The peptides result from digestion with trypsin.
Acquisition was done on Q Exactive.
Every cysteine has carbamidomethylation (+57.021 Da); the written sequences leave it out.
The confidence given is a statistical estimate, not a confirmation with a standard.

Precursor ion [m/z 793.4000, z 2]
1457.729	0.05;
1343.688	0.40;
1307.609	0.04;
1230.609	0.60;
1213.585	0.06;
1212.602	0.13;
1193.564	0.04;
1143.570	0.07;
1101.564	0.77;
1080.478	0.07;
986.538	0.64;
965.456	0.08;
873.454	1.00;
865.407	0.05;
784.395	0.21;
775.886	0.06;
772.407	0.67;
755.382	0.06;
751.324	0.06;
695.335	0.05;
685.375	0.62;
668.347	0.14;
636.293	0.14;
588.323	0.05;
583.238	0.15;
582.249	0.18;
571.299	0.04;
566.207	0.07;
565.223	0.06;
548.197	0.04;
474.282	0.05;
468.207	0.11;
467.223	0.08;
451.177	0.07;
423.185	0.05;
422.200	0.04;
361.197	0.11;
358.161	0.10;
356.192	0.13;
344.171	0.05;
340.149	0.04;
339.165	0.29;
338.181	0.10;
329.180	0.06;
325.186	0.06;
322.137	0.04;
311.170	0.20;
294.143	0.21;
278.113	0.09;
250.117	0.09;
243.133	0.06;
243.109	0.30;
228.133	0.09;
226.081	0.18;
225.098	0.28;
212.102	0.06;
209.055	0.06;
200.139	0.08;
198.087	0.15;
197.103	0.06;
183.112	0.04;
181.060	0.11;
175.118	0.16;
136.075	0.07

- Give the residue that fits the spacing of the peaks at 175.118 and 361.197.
  gap=186.079; residue=tryptophan (W); residue mass=186.079

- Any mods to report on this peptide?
  None.

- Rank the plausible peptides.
  QNLEDLTSPNLWR
Chance of being right: 0.99

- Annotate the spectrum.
  175.118 y1+
200.139 internal NL-CO
212.102 internal PN
225.098 b2-H2O+
226.081 b2-NH3+
228.133 internal NL
243.109 b2+
243.133 internal LE
325.186 internal PNL
338.181 b3-H2O+
339.165 b3-NH3+
340.149 internal LED-H2O
344.171 y2-NH3+
356.192 b3+
358.161 internal LED
361.197 y2+
467.223 b4-H2O+
468.207 b4-NH3+
474.282 y3+
571.299 y4-NH3+
582.249 b5-H2O+
583.238 b5-NH3+
588.323 y4+
668.347 y5-NH3+
685.375 y5+
695.335 b6-H2O+
755.382 y6-NH3+
772.407 y6+
784.395 p-H2O++
873.454 y7+
986.538 y8+
1101.564 y9+
1212.602 y10-H2O+
1213.585 y10-NH3+
1230.609 y10+
1343.688 y11+
1457.729 y12+

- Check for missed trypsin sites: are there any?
  No missed sites.